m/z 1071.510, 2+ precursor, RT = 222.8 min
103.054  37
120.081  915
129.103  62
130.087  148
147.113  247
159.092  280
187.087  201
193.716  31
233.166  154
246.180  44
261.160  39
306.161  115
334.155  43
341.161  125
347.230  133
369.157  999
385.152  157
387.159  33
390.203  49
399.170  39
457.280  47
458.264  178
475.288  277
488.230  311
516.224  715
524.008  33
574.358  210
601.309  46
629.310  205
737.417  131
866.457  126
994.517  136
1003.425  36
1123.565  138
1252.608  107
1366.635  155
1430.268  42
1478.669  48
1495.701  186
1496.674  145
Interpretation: Q(deam)AWFIENEEQEYVQTVK - highly likely, 95%
Modifications: deamidation on Q1
Formula: C97H140N22O33
Explained intensity: 83%
Bonds covered: 13 of 16
Taxon: Homo sapiens
Neutral mass: 2141.005 Da
Order not shown by the fragments: Q1-W3, F4-I5
Ions assigned:
103.054  37 "n/a"
120.081  915 "Imm-F"
129.103  62 "y1-H2O+"
130.087  148 "y1-NH3+"
147.113  247 "y1+"
159.092  280 "Imm-W"
187.087  201 "n/a"
193.716  31 "n/a"
233.166  154 "FI-CO internal"
246.180  44 "y2+"
261.160  39 "FI internal"
306.161  115 "WF-CO internal"
334.155  43 "WF internal"
341.161  125 "n/a"
347.230  133 "y3+"
369.157  999 "b3-H2O+"
385.152  157 "n/a"
387.159  33 "b3+"
390.203  49 "FIE internal"
399.170  39 "n/a"
457.280  47 "y4-H2O+"
458.264  178 "y4-NH3+"
475.288  277 "y4+"
488.230  311 "n/a"
516.224  715 "b4-H2O+"
524.008  33 "n/a"
574.358  210 "y5+"
601.309  46 "n/a"
629.310  205 "b5-H2O+"
737.417  131 "y6+"
866.457  126 "y7+"
994.517  136 "y8+"
1003.425  36 "n/a"
1123.565  138 "y9+"
1252.608  107 "y10+"
1366.635  155 "y11+"
1430.268  42 "n/a"
1478.669  48 "y12-NH3+"
1495.701  186 "y12+"
1496.674  145 "n/a"

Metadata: Source species: Homo sapiens. Experimental condition: material: peripheral blood mononuclear cells; treatment: inflammatory stimulation plus dexamethasone; extract: cytoplasmic proteins. The digestion used trypsin. Method used for fragmentation: HCD.